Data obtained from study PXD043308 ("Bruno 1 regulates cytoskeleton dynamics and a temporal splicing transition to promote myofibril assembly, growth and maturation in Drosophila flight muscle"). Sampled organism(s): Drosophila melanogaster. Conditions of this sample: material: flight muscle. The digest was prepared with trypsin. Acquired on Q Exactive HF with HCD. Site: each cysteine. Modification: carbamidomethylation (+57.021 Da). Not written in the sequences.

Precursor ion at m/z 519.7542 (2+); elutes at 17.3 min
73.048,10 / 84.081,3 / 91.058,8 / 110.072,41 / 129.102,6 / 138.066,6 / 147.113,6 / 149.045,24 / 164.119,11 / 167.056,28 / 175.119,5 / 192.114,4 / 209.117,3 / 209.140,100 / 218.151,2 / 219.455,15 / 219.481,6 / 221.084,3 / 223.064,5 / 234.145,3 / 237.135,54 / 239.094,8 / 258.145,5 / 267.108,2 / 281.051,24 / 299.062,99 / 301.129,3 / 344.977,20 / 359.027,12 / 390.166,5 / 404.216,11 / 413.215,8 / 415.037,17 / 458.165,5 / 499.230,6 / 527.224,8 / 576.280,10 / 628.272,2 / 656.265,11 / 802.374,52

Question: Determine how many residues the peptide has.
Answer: The peptide has 8 residues.

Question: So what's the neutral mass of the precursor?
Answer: It is 1037.494 Da, since (m/z − 1.00728) × 2 gives that value.

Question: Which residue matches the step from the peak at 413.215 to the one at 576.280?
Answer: The spacing comes out at 163.065. That corresponds to tyrosine (Y), residue mass 163.063.

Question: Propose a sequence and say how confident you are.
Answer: HVPEYHEK, 99%

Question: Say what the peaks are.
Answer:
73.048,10 n/a / 84.081,3 K-NH3 immonium / 91.058,8 n/a / 110.072,41 H immonium / 129.102,6 y1-H2O / 138.066,6 n/a / 147.113,6 y1 / 149.045,24 n/a / 164.119,11 n/a / 167.056,28 n/a / 175.119,5 n/a / 192.114,4 n/a / 209.117,3 n/a / 209.140,100 a2 / 218.151,2 n/a / 219.455,15 n/a / 219.481,6 n/a / 221.084,3 n/a / 223.064,5 n/a / 234.145,3 n/a / 237.135,54 b2 / 239.094,8 n/a / 258.145,5 y2-H2O / 267.108,2 internal HE / 281.051,24 n/a / 299.062,99 n/a / 301.129,3 internal YH / 344.977,20 n/a / 359.027,12 n/a / 390.166,5 internal PEY / 404.216,11 n/a / 413.215,8 y3 / 415.037,17 n/a / 458.165,5 n/a / 499.230,6 n/a / 527.224,8 internal PEYH / 576.280,10 y4 / 628.272,2 n/a / 656.265,11 internal PEYHE / 802.374,52 y6

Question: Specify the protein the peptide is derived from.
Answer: RH73259p (Vajk1, Q9V3G8), residues 314 to 321.

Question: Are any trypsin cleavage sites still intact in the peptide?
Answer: Zero.